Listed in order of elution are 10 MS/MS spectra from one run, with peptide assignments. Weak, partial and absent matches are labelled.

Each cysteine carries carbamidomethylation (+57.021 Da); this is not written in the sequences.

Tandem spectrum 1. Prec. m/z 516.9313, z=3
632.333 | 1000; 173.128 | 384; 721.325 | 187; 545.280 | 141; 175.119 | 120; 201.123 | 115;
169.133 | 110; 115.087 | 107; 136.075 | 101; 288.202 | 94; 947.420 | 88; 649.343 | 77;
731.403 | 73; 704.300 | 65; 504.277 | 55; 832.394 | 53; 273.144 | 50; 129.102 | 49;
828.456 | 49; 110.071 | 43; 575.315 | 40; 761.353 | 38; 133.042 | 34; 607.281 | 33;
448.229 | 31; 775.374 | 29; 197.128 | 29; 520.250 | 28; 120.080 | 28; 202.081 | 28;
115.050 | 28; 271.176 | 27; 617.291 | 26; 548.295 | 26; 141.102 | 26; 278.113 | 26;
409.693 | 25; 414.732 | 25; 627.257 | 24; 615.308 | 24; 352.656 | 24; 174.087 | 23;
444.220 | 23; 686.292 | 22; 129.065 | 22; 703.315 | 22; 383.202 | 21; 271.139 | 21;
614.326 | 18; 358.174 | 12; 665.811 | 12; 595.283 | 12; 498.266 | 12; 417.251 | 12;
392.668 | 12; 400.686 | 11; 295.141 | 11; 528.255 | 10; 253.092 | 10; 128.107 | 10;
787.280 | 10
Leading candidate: NSK(gg)YNPVGASELR, 99%
Chemical formula: C65H105N21O23
Explained intensity: 59%
From protein: AMP deaminase 3 (Ampd3, O08739)
Cleavage: one end was not made by the enzyme
Fragment assignments:
129.065: int(GA)
136.075: immonium Y
169.133: int(PV-CO)
174.087: a(2)
175.119: y(1)
197.128: int(PV)
202.081: b(2)
271.176: y(2)-NH3
278.113: int(YN)
288.202: y(2)
295.141: b(4)-H2O++
352.656: b(5)-NH3++
400.686: b(6)-H2O++
409.693: b(6)++
414.732: y(8)++
444.220: b(3)
504.277: y(4)
520.250: int(K(gg)YN)
575.315: y(5)
607.281: b(4)
614.326: y(6)-H2O
615.308: y(6)-NH3
632.333: y(6)
703.315: b(5)-H2O
704.300: b(5)-NH3
721.325: b(5)
731.403: y(7)
828.456: y(8)

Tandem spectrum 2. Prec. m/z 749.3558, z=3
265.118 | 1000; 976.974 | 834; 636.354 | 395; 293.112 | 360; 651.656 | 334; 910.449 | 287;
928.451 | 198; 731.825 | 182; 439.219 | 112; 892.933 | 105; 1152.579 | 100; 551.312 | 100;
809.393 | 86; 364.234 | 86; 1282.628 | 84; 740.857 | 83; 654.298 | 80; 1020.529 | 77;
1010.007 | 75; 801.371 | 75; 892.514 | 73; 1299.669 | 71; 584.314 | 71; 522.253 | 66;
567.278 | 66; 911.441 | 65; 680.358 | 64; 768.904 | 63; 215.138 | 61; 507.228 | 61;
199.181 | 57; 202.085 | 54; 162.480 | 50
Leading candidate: YEPANSHFFK(gg)TEIQYEK at M+1, 99%
Chemical formula: C103H145N25O32
Explained intensity: 70%
From protein: WD repeat and FYVE domain-containing protein 3 (Wdfy3, Q6VNB8)
Fragment assignments:
265.118: a(2)
293.112: b(2)
439.219: y(3)
507.228: int(PANSH)
567.278: y(4)
651.656: y(15)+++
654.298: int(PANSHF)
680.358: y(5)
809.393: y(6)
892.933: y(13)++
910.449: y(7)
928.451: y(14)++
976.974: y(15)++
1152.579: y(8)
1282.628: y(9)-NH3
1299.669: y(9)

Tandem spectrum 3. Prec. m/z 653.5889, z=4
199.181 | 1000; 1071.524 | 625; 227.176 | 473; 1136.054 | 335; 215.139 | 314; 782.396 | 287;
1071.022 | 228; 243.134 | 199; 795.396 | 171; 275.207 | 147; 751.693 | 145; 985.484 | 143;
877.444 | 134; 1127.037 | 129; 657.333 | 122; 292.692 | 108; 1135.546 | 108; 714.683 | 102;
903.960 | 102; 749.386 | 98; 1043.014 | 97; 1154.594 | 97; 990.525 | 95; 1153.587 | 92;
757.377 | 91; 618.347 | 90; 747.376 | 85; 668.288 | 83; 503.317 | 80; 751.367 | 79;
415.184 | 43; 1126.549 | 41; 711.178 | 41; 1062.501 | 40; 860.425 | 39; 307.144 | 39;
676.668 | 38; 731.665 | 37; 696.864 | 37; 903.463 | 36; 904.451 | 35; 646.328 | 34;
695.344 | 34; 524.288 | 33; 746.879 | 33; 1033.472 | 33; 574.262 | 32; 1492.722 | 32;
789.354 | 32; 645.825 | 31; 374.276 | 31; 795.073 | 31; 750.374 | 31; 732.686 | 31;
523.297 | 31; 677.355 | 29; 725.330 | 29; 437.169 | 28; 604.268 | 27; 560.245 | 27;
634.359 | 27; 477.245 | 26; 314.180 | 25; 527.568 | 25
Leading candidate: LLIEGDYK(gg)ATTHYLQMDEVKK at M+2, 99%
Chemical formula: C116H185N29O37S
Explained intensity: 74%
From protein: Interferon-induced very large GTPase 1 (Gvin1, Q80SU7)
Fragment assignments:
199.181: a(2)
215.139: int(IE-CO)
227.176: b(2)
243.134: int(IE)
275.207: y(2)
314.180: int(K(gg)A)
374.276: y(3)
415.184: int(IEGD)
477.245: int(YK(gg)A)
503.317: y(4)
618.347: y(5)
645.825: y(10)++
646.328: y(10)++ M+1
695.344: y(16)+++
746.879: y(12)++
747.376: y(12)++ M+1
749.386: y(6)
782.396: y(13)++
860.425: y(7)-NH3
877.444: y(7)
903.463: y(14)++
903.960: y(14)++ M+1
990.525: y(8)
1062.501: y(17)-NH3++
1071.022: y(17)++
1071.524: y(17)++ M+1
1126.549: y(18)-H2O++
1127.037: y(18)-NH3++
1135.546: y(18)++
1136.054: y(18)++ M+1
1153.587: y(9)
1154.594: y(9) M+1

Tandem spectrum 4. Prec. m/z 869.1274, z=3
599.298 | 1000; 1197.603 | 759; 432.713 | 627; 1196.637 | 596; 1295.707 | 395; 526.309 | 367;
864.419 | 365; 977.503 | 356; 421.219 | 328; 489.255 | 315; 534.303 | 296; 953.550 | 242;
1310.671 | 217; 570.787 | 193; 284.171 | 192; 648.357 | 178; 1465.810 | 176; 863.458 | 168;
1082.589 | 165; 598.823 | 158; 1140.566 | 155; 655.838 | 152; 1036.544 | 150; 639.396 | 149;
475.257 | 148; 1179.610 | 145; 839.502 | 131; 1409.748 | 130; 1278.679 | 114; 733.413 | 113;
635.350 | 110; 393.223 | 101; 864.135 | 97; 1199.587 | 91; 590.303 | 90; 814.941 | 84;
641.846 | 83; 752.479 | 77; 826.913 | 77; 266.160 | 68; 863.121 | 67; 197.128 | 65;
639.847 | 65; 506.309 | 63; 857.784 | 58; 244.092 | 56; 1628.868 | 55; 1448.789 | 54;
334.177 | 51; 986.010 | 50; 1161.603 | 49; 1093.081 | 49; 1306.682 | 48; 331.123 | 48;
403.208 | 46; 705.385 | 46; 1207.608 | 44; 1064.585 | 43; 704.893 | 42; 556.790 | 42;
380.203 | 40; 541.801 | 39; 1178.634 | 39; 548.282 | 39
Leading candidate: unassigned

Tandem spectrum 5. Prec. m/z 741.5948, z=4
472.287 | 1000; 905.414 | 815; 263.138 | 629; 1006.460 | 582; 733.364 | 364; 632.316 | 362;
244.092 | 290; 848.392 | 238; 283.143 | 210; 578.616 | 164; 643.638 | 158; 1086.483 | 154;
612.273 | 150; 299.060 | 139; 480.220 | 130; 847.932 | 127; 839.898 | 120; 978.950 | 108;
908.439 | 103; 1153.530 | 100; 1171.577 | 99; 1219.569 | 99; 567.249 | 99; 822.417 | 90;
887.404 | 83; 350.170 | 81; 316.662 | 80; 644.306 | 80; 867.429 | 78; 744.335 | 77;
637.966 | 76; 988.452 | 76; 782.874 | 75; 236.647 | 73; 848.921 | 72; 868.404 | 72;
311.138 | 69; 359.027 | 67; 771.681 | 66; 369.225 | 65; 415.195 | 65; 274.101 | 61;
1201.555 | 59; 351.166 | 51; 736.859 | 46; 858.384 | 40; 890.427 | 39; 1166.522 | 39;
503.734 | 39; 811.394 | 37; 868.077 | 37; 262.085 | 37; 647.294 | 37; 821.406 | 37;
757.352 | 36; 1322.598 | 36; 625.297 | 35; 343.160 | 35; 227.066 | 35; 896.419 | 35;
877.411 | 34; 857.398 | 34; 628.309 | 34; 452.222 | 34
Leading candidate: DQVHSGFSLDHVK(gg)NMFTGDTCPSLR at M+1, 99%
Chemical formula: C125H192N38O42S2
Explained intensity: 61%
From protein: CASP8 and FADD-like apoptosis regulator (Cflar, O35732)
Fragment assignments:
227.066: b(2)-NH3
236.647: y(4)++
244.092: b(2)
262.085: int(TC)
274.101: int(TGD)
316.662: y(5)++
343.160: b(3)
452.222: a(4)
472.287: y(4)
480.220: b(4)
503.734: y(9)++
567.249: b(5)
612.273: b(11)++
632.316: y(5)
733.364: y(6)
782.874: b(13)++
839.898: b(14)++
848.392: y(7)
887.404: y(8)-H2O
896.419: b(15)-H2O++
905.414: y(8)
978.950: b(16)++
988.452: y(9)-H2O
1006.460: y(9)
1086.483: b(10)
1153.530: y(10)
1322.598: b(12)

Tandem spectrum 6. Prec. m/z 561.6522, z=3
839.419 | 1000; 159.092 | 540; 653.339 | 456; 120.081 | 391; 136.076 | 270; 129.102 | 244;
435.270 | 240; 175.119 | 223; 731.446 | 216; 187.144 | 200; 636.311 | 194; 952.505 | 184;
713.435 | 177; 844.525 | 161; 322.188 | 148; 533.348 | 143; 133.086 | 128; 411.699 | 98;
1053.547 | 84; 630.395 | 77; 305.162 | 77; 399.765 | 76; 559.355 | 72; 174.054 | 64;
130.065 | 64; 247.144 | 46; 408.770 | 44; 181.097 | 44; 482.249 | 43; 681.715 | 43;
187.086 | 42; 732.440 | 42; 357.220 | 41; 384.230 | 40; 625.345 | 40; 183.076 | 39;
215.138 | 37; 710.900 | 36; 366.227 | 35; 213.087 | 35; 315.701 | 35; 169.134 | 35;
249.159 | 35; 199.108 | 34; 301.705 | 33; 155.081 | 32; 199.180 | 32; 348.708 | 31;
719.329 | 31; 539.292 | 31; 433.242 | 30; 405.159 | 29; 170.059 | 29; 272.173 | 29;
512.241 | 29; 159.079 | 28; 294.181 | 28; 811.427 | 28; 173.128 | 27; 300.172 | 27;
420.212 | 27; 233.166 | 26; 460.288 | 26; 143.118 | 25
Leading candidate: KKIYPTIWW(diox)LFR, 90%
Chemical formula: C85H123N19O17
Explained intensity: 79%
Fragment assignments:
120.081: immonium F
129.102: b(2)++
136.076: immonium Y
159.092: immonium W
175.119: y(1)
181.097: int(PT-H2O)
187.144: int(TI-CO)
199.108: int(PT)
215.138: int(TI)
272.173: int(IW-CO)
300.172: int(IW)
305.162: y(2)-NH3
315.701: b(5)++
322.188: y(2)
357.220: b(6)-H2O++
366.227: b(6)++
411.699: y(5)-NH3++
420.212: y(5)++
435.270: y(3)
533.348: b(4)
630.395: b(5)
636.311: y(4)-NH3
653.339: y(4)
713.435: b(6)-H2O
731.446: b(6)
839.419: y(5)
844.525: b(7)
952.505: y(6)
1053.547: y(7)

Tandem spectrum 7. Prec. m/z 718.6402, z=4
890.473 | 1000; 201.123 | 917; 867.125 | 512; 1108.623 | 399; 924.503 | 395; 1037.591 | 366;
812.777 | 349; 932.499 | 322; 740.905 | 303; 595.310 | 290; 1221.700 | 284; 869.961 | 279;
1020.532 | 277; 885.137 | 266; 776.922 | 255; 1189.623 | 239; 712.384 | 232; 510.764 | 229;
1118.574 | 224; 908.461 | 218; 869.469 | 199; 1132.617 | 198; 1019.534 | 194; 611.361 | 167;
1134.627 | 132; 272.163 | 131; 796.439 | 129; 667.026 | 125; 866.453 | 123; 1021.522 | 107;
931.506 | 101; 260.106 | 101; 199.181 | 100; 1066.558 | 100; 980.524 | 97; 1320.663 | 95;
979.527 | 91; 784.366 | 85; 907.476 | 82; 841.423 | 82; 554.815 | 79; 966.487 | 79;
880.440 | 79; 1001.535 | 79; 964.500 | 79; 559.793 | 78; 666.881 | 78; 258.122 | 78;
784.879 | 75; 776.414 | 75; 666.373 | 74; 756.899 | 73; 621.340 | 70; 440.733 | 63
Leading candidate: SLAYMRPLSIWAMQLALQQQQHKK at M+2, 99%
Chemical formula: C129H209N37O33S2
Explained intensity: 59%
From protein: Non-lysosomal glucosylceramidase (Gba2, Q69ZF3)
Fragment assignments:
201.123: b(2)
258.122: int(WA)
260.106: int(MQ)
272.163: b(3)
554.815: y(9)++
611.361: y(10)++
666.881: y(11)-NH3++
740.905: y(12)++
776.414: y(13)++
776.922: y(13)++ M+1
796.439: y(6)
869.469: y(14)++
890.473: y(22)+++
907.476: y(7)-NH3
908.461: b(16)-NH3++
924.503: y(7)
932.499: b(8)
964.500: b(17)-H2O++
1001.535: b(9)-H2O
1019.534: b(9)
1020.532: b(9) M+1
1037.591: y(8)
1108.623: y(9)
1132.617: b(10)
1221.700: y(10)

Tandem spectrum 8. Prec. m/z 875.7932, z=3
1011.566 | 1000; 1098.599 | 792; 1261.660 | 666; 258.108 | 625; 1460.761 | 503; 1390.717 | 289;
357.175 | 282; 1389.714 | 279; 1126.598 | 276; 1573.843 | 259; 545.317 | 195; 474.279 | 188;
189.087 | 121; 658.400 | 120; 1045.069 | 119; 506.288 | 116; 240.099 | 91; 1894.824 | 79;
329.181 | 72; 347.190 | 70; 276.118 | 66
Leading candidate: TSSVYGSLASVLAQYSPQQLAGK(gg)R, 90%
Chemical formula: C114H185N33O38
Explained intensity: 90%
From protein: Hydroxymethylglutaryl-CoA synthase, cytoplasmic (Hmgcs1, Q8JZK9)
Cleavage: one end was not made by the enzyme
Fragment assignments:
189.087: b(2)
258.108: b(3)-H2O
276.118: b(3)
329.181: int(GSLA)
357.175: b(4)-H2O
474.279: y(3)
506.288: y(8)++
545.317: y(4)
658.400: y(5)
1011.566: y(8)
1098.599: y(9)
1261.660: y(10)
1389.714: y(11)
1390.717: y(11) M+1
1460.761: y(12)
1573.843: y(13)

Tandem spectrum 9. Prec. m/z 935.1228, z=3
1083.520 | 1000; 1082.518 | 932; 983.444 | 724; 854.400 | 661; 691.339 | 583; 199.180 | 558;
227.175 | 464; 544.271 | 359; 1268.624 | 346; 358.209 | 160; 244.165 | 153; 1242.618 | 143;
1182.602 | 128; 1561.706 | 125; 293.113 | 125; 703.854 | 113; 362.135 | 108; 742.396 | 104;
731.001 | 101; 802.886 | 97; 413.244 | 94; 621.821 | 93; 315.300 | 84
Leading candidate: LLADSK(gg)TAQEAYESVVEYFGENPK at M+1, 99%
Chemical formula: C124H188N30O44
Explained intensity: 91%
From protein: Formin-like protein 1 (Fmnl1, Q9JL26)
Fragment assignments:
199.180: a(2)
227.175: b(2)
244.165: y(2)
293.113: int(YE)
358.209: y(3)
413.244: b(4)
544.271: y(5)
621.821: b(11)++
691.339: y(6)
742.396: b(6)
802.886: b(14)-NH3++
854.400: y(7)
983.444: y(8)
1082.518: y(9)
1083.520: y(9) M+1
1242.618: b(11)
1268.624: y(11)

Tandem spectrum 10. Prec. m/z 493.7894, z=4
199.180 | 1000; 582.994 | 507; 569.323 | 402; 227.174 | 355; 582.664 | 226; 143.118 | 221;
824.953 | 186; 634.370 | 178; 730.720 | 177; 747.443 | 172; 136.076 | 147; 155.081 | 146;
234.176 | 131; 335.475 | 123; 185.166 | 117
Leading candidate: LIPGLNNLFDKLIW(diox)RK, 35%
Fragment assignments:
155.081: int(PG)
199.180: a(2)
227.174: b(2)
569.323: y(8)++
582.664: y(14)+++
634.370: y(4)
747.443: y(5)
824.953: y(13)++

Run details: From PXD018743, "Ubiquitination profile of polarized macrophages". Organism of origin: Mus musculus. Sample conditions: material: macrophages; treatment: lipopolysaccharide; extract: K-ε-GG ubiquitin remnant peptide enrichment. Protein digestion was performed with trypsin. Tandem mass spectra were obtained on Q Exactive by means of HCD fragmentation.